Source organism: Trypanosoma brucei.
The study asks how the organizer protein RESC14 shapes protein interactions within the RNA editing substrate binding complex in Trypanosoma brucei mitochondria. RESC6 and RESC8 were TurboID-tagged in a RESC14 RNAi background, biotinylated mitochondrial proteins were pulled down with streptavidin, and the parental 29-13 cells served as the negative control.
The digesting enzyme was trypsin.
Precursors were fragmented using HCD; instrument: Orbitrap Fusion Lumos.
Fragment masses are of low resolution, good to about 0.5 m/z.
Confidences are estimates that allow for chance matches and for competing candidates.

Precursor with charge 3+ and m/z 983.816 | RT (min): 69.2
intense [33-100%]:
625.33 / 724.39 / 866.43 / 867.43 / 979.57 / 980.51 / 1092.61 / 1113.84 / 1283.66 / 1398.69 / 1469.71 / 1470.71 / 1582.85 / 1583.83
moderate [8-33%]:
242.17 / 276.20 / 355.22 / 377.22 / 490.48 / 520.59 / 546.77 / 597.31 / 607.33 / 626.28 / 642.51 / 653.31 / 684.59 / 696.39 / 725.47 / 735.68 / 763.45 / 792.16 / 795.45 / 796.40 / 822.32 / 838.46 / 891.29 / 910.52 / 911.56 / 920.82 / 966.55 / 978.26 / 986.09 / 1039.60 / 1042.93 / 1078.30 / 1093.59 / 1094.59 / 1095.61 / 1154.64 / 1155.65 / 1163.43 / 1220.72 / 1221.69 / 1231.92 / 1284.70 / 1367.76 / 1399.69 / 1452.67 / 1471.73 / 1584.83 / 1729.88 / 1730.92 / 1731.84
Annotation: 276.20 is y(2) | 377.22 is y(3) | 607.33 is y(5) | 763.45 is y(6) | 910.52 is y(7) | 1039.60 is y(8) | 520.59 is y(8)++ | 1154.64 is y(9) | 1283.66 is y(10) | 642.51 is y(10)++ | 1398.69 is y(11) | 1469.71 is y(12) | 735.68 is y(12)++ | 1582.85 is y(13) | 792.16 is y(13)++ | 1729.88 is y(14) | 986.09 is y(16)++ | 1042.93 is y(17)++ | 1078.30 is y(18)++ | 1113.84 is y(19)++ | 1231.92 is y(21)++ | 625.33 is b(6) | 724.39 is b(7) | 795.45 is b(8) | 866.43 is b(9) | 979.57 is b(10) | 490.48 is b(10)++ | 1092.61 is b(11) | 1220.72 is b(12) | 1367.76 is b(13) | 684.59 is b(13)++ | 1452.67 is y(12)-NH3 | 597.31 is a(6) | 696.39 is a(7) | 838.46 is a(9) | 1163.43 is y(20)++ or b(21)-H2O++ | 978.26 is prec-H2O+++ | 626.28 is b(6) M+1 | 725.47 is b(7) M+1 | 796.40 is b(8) M+1 | 867.43 is b(9) M+1 | 980.51 is b(10) M+1 | 1093.59 is b(11) M+1 | 1155.65 is y(9) M+1 | 1221.69 is b(12) M+1 | 1284.70 is y(10) M+1 | 1399.69 is y(11) M+1 | 1470.71 is y(12) M+1 | 1583.83 is y(13) M+1 | 1730.92 is y(14) M+1
Top candidate: AAESEHVAAILQFLADEDEFRTETEK (prob. 0.99)
Modifications: none
Theoretical neutral mass: 2948.4040 Da
Bonds covered: 19 of 25
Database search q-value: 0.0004
Taxon: Trypanosoma brucei